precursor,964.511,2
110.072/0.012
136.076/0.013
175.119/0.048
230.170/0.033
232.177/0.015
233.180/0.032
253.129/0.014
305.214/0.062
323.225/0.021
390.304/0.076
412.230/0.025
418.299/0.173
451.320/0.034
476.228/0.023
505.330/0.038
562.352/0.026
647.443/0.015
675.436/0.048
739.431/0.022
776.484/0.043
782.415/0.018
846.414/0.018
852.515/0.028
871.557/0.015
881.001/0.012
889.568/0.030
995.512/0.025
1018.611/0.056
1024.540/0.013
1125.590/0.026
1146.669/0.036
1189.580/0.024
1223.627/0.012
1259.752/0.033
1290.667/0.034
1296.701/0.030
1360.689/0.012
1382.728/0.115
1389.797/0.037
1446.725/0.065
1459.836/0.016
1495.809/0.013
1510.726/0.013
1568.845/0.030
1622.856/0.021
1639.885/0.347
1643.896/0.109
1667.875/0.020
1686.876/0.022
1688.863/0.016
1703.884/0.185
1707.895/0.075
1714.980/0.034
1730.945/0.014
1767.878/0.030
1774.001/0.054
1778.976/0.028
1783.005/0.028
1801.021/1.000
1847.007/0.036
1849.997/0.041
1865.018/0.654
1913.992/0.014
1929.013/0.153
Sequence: [+304.2071]-ISGLTLEQLEAM[+15.9949]M[+15.9949]R [probable]
Explained intensity: 19%
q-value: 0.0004
Residues whose order the peaks leave open: E10-A11
Peak labels:
110.072/0.012 <?>
136.076/0.013 <?>
175.119/0.048 <y1>
230.170/0.033 <?>
232.177/0.015 <?>
233.180/0.032 <?>
253.129/0.014 <?>
305.214/0.062 <tag ion>
323.225/0.021 <?>
390.304/0.076 <a1>
412.230/0.025 <?>
418.299/0.173 <b1>
451.320/0.034 <?>
476.228/0.023 <y4-CH4SO>
505.330/0.038 <b2>
562.352/0.026 <b3>
647.443/0.015 <a4>
675.436/0.048 <b4>
739.431/0.022 <?>
776.484/0.043 <b5>
782.415/0.018 <?>
846.414/0.018 <y7-CH4SO>
852.515/0.028 <?>
871.557/0.015 <b6-H2O>
881.001/0.012 <?>
889.568/0.030 <b6>
995.512/0.025 <?>
1018.611/0.056 <b7>
1024.540/0.013 <?>
1125.590/0.026 <?>
1146.669/0.036 <b8>
1189.580/0.024 <?>
1223.627/0.012 <?>
1259.752/0.033 <b9>
1290.667/0.034 <?>
1296.701/0.030 <?>
1360.689/0.012 <?>
1382.728/0.115 <?>
1389.797/0.037 <?>
1446.725/0.065 <y13-CH4SO>
1459.836/0.016 <b11>
1495.809/0.013 <?>
1510.726/0.013 <y13>
1568.845/0.030 <?>
1622.856/0.021 <?>
1639.885/0.347 <?>
1643.896/0.109 <?>
1667.875/0.020 <?>
1686.876/0.022 <?>
1688.863/0.016 <?>
1703.884/0.185 <?>
1707.895/0.075 <?>
1714.980/0.034 <?>
1730.945/0.014 <?>
1767.878/0.030 <?>
1774.001/0.054 <?>
1778.976/0.028 <?>
1783.005/0.028 <?>
1801.021/1.000 <?>
1847.007/0.036 <?>
1849.997/0.041 <?>
1865.018/0.654 <?>
1913.992/0.014 <?>
1929.013/0.153 <?>

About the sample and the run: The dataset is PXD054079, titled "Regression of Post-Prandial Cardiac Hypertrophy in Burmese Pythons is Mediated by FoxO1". Sample species: Python bivittatus. Sample conditions: material: heart ventricle tissue; mixed: pooled feeding timepoints (TMT multiplex). Enzyme used for proteolysis: trypsin. The instrument used was Q Exactive HF-X. Fragment peaks have been charge-reduced to 1+ wherever their charge could be determined.